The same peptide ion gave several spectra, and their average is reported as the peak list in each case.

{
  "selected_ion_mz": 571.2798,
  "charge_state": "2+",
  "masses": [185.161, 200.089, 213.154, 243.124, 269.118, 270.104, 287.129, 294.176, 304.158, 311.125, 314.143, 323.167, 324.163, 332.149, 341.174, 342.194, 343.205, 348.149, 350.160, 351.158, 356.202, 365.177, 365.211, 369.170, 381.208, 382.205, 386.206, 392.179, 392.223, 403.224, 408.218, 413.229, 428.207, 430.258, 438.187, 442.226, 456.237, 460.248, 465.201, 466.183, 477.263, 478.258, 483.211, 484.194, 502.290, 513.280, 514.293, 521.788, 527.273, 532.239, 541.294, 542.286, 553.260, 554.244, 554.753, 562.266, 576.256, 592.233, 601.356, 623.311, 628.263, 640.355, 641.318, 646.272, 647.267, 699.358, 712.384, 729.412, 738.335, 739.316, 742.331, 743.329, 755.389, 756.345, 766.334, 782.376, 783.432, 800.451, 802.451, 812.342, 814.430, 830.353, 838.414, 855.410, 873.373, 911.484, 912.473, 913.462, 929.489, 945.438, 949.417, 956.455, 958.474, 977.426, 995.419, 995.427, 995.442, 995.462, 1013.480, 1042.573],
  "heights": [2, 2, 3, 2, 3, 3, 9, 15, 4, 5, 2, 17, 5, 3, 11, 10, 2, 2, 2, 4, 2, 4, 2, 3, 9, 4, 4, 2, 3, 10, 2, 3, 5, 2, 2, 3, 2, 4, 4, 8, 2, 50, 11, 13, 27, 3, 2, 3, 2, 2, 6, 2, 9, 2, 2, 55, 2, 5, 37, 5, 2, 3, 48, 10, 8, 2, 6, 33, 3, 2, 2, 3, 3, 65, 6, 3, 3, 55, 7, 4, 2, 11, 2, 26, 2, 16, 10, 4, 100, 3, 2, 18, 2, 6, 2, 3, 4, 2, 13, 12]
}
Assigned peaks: b3-H2O (269.118) | b3-NH3 (270.104) | b3 (287.129) | y2 (294.176) | int. YPS (348.149) | b4-NH3 (369.170) | y3 (381.208) | y3 isotope (382.205) | y7++ (428.207) | y4-H2O (460.248) | y4 (478.258) | b5-H2O (483.211) | b5-NH3 (484.194) | p-H2O++ (562.266) | y5-H2O (623.311) | y5 (641.318) | b6-H2O (646.272) | b6-H2O isotope (647.267) | y6-H2O (738.335) | y6-NH3 (739.316) | b7-H2O (743.329) | y6 (756.345) | b8-H2O (830.353) | y7 (855.410) | y8 (956.455) | b9-H2O (977.426) | b9 (995.442) | y9-H2O (995.462) | y9 (1013.480)
Rank 1: QGTVDYPSFK
Estimated probability: 99%
PTMs: none; Elemental formula: C52H76N12O17; Calculated monoisotopic mass: 1140.5451 Da; Share of listed intensity explained: 44%; Bond coverage: 9 of 9; Order not fixed by the main ion series: none

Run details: Derived from Zea mays. The peptide ions were fragmented by CID.